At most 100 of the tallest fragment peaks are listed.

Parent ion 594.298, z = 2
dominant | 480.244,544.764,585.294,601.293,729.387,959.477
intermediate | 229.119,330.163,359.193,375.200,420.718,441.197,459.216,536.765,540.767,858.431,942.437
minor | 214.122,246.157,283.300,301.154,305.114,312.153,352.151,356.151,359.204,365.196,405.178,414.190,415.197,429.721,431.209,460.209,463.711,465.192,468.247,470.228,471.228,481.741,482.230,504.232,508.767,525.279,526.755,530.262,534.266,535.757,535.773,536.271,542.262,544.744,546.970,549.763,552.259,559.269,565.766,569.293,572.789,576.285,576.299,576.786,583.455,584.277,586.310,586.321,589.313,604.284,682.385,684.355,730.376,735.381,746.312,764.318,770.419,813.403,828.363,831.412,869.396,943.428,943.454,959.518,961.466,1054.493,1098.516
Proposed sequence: VETEKPEQ(+0.98)AR - confident
Calculated monoisotopic mass: 1186.5830 Da
Intensity explained: 73%
Cleavages seen: 8 of 9
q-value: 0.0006
Protein: Protein HP-20 homolog (Q2KIT0)
Species: Bos taurus
Stretches of unproven order: A9-R10
Peak identities: b(2) (229.119); y(2) (246.157); y(5)(2+) (301.154); b(3)-H2O (312.153); b(3) (330.163); int(TEK) (359.193); y(6)(2+) (365.196); y(3) (375.200); y(7)-H2O(2+) (420.718); y(7)(2+) (429.721); b(4)-H2O (441.197); b(4) (459.216); y(8)(2+) (480.244); y(4) (504.232); y(9)-H2O(2+) (535.757); y(9)(2+) (544.764); b(5)-H2O (569.293); y(5)-NH3 (584.277); parent-H2O(2+) (585.294); y(5) (601.293); b(6) (684.355); y(6) (729.387); b(7) (813.403); y(7) (858.431); b(8) (942.437); y(8) (959.477)

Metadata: Species: Bos taurus. The study examines the gut microbiome of a herd of rewilded cattle foraging on forest plants, grasses and seaweeds, using metagenomics, metaproteomics and plant DNA sequencing. Faecal samples from one collection period were analysed by metaproteomics to see which forages are digested and how microbial functions look. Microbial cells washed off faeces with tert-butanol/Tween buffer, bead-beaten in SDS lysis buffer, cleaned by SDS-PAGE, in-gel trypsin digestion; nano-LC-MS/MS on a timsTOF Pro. Cleaved with trypsin. Instrument of acquisition: timsTOF Pro.